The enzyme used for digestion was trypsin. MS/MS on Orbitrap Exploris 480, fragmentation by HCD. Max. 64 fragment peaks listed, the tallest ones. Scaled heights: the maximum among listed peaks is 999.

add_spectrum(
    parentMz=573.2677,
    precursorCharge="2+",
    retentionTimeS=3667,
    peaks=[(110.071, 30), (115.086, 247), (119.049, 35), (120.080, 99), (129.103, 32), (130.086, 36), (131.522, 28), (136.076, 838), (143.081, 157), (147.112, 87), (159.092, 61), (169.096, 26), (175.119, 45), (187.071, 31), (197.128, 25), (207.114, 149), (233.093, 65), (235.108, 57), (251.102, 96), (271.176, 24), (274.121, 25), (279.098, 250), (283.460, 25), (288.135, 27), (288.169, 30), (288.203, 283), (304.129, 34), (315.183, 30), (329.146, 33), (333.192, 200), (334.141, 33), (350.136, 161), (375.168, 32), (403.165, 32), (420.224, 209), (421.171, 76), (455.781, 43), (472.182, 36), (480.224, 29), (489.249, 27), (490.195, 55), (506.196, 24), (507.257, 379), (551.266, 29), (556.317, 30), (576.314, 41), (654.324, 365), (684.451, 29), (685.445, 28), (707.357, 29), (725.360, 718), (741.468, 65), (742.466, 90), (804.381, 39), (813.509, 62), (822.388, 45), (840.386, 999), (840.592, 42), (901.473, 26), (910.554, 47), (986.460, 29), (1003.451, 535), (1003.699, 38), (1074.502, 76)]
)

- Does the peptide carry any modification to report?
  No.

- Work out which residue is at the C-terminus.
  It is lysine (K).

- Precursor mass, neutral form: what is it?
  The neutral mass is 1144.521 Da, from (m/z − 1.00728) × 2.

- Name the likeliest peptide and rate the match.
  AAYDAFSSWK
Posterior probability: 99%
Alternative assignments: none in contention

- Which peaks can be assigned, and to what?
  - 840.386: y7
- 136.076: imm(Y)
- 725.360: y6
- 1003.451: y8
- 507.257: y4
- 654.324: y5
- 279.098: internal YD
- 115.086: a2
- 420.224: y3
- 333.192: y2
- 350.136: internal AYD
- 143.081: b2
- 207.114: internal AY-CO
- 120.080: imm(F)
- 251.102: internal YD-CO
- 147.112: y1
- 421.171: b4
- 159.092: imm(W)
- 235.108: internal AY
- 130.086: y1-NH3
- 334.141: internal DAF
- 129.103: y1-H2O
- 403.165: b4-H2O
- 187.071: internal DA
- 315.183: y2-H2O
- 707.357: y6-H2O
- 489.249: y4-H2O
- 288.135: b3-H2O
- 274.121: internal SW

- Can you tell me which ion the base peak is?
  m/z 840.386 = y7; the last 7 residues (DAFSSWK), charge 1+.

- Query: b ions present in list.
  b2 and b4.

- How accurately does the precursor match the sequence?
  Error +1.7 ppm vs. calculated m/z 573.2667.

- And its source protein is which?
  Succinate-semialdehyde dehydrogenase, mitochondrial (Aldh5a1, P51650), residues 92 to 101.